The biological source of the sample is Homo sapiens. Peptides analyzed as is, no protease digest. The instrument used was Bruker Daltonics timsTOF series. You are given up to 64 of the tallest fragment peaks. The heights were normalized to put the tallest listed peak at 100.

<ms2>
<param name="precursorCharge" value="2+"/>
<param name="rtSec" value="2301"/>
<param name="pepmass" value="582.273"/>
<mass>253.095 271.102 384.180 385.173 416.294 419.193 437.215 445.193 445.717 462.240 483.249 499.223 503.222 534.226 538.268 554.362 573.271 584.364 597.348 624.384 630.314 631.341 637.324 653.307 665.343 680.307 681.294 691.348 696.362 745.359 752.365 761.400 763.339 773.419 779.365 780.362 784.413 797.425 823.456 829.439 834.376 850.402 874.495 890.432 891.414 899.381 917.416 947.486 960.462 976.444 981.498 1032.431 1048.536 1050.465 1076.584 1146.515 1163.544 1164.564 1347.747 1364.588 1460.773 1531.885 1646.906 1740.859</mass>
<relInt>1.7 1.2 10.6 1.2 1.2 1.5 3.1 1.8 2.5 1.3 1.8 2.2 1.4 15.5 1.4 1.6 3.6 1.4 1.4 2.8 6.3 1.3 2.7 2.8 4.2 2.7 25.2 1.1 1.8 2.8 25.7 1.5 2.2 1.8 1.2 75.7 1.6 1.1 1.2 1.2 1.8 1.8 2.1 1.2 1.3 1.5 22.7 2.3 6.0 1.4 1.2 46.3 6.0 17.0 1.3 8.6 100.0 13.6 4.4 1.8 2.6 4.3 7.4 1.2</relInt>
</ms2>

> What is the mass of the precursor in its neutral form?
It comes to 1162.531 Da, via (m/z − 1.00728) × 2.

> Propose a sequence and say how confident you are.
DRFDFVHDL
Chance of being right: 99%

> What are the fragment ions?
  384.180 y3
  483.249 y4
  630.314 y5
  745.359 y6
  1048.536 y8
  419.193 b3
  534.226 b4
  681.294 b5
  780.362 b6
  917.416 b7
  1032.431 b8
  763.339 b6-NH3
  899.381 b7-H2O
  752.365 a6
  573.271 p-H2O^2+
  1163.544 p
  253.095 int HD
  499.223 int DFVH
  1164.564 p isotope

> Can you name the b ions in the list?
b3, b4, b5, b6, b7 and b8.

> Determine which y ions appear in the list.
y3, y4, y5, y6 and y8.

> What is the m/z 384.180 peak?
That peak, m/z 384.180, is y3: the last 3 residues (HDL), charge 1+.